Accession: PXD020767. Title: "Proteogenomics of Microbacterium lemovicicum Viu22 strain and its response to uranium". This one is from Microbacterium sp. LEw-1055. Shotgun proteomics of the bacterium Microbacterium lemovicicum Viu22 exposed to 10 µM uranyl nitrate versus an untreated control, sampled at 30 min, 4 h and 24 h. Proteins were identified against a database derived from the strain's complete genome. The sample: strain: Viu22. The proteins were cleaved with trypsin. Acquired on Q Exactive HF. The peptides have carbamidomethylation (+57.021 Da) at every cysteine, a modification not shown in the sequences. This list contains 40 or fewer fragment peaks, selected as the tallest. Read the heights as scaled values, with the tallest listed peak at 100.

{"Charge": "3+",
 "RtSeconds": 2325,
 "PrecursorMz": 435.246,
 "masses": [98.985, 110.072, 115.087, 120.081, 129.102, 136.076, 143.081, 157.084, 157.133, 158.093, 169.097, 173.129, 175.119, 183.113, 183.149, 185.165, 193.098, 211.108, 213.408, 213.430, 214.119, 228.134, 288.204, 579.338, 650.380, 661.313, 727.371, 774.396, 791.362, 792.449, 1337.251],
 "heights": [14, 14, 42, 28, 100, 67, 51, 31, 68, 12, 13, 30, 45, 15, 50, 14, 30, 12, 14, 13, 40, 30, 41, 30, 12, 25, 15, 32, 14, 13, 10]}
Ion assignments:
y1 175.119
y2 288.204
y5 579.338
y6 650.380
y8 792.449
b2 228.134
y1-NH3 158.093
b2-NH3 211.108
AAA internal 214.119
immonium H 110.072
Proposed peptide: LNAAAAAAAPHGLR
Reliability: probable
PTMs: none
Molecular formula: C56H94N20O16
Monoisotopic mass: 1302.7157 Da
Backbone bonds with an ion: 6 of 13
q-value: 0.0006
Observed mass: 1302.716 Da
Order not shown by the fragments: L1-N2, P10-G12